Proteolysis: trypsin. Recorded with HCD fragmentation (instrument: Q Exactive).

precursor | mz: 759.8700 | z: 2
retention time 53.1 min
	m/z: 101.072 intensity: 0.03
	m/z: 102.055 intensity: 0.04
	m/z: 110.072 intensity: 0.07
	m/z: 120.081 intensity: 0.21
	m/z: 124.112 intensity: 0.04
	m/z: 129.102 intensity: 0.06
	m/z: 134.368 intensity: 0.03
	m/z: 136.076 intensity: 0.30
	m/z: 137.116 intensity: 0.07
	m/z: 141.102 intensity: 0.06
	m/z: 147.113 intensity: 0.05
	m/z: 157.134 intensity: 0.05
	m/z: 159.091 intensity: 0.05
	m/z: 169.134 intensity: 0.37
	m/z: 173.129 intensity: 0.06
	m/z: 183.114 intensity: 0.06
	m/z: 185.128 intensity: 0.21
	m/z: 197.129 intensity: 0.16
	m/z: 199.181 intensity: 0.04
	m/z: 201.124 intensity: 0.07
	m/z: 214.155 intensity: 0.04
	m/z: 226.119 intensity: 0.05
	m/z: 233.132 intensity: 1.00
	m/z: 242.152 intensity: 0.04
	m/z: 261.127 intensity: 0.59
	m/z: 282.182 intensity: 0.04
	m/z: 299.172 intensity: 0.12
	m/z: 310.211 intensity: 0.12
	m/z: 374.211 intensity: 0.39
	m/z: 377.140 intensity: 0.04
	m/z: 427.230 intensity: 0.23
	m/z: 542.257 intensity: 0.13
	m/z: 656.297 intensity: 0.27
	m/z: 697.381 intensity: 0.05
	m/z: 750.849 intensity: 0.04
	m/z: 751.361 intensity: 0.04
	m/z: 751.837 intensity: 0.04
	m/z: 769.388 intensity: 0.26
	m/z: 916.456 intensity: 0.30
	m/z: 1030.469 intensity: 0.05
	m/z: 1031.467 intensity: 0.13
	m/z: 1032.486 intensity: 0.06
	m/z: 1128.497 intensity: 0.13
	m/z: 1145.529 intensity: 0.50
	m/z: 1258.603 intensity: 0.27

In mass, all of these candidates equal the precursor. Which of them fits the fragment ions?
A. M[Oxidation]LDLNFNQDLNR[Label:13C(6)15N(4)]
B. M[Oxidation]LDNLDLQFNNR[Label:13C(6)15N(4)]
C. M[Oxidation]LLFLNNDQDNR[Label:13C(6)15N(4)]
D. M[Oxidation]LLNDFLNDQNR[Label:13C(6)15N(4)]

M[Oxidation]LLNDFLNDQNR[Label:13C(6)15N(4)], labeled D.

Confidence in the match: almost certain
Assignments: 185.128 y1; 299.172 y2; 427.230 y3; 542.257 y4; 656.297 y5; 769.388 y6; 916.456 y7; 1031.467 y8; 1145.529 y9; 1258.603 y10; 261.127 b2; 374.211 b3; 1128.497 y9-NH3; 197.129 b2-CH4SO; 310.211 b3-CH4SO; 233.132 a2; 750.849 prec-H2O^2; 751.361 prec-NH3^2; 101.072 imm. Q; 120.081 imm. F